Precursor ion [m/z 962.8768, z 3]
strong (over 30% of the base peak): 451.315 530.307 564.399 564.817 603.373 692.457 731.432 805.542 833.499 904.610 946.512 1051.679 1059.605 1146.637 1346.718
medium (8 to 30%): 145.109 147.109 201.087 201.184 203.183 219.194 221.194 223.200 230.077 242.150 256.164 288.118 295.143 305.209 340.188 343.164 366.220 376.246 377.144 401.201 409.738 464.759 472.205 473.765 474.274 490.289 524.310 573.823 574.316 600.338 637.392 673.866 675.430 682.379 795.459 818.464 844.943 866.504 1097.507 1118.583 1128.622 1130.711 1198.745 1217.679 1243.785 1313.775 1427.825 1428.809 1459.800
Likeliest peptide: [+304.2054]-ANLQSQLSAELNDFFVIQLK[+304.2054]
Reliability: 0.99
PTMs: an iTRAQ 8-plex tag on the N-terminus and an iTRAQ 8-plex tag on K20; Molecular formula: C117[13C]14H212N32[15N]2O38; Matched intensity: 62%; Backbone bonds with an ion: 19 of 19; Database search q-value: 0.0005; Protein: Uncharacterized protein (PHATRDRAFT_47811, B7G500); Residues: 283-302; Residues the ladder does not order: none
Interpreted peaks: [(201.087, "int. AE"), (230.077, "int. ND"), (242.150, "int. LQ"), (288.118, "int. SAE"), (295.143, "int. FF"), (305.209, "tag ion"), (376.246, "b1"), (377.144, "int. NDF"), (401.201, "int. LSAE"), (451.315, "y1"), (472.205, "int. ELND"), (490.289, "b2"), (564.399, "y2"), (603.373, "b3"), (675.430, "y3-NH3"), (692.457, "y3"), (731.432, "b4"), (805.542, "y4"), (818.464, "b5"), (904.610, "y5"), (946.512, "b6"), (1051.679, "y6"), (1059.605, "b7"), (1128.622, "b8-H2O"), (1146.637, "b8"), (1198.745, "y7"), (1217.679, "b9"), (1313.775, "y8"), (1346.718, "b10"), (1427.825, "y9"), (1459.800, "b11")]

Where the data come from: The analysed material came from Phaeodactylum tricornutum. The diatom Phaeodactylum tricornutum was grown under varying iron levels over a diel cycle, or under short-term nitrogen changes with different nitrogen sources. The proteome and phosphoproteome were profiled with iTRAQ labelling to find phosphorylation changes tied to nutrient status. Sample details: material: cells. Enzyme used for proteolysis: trypsin. The instrument in this experiment was LTQ Orbitrap Velos.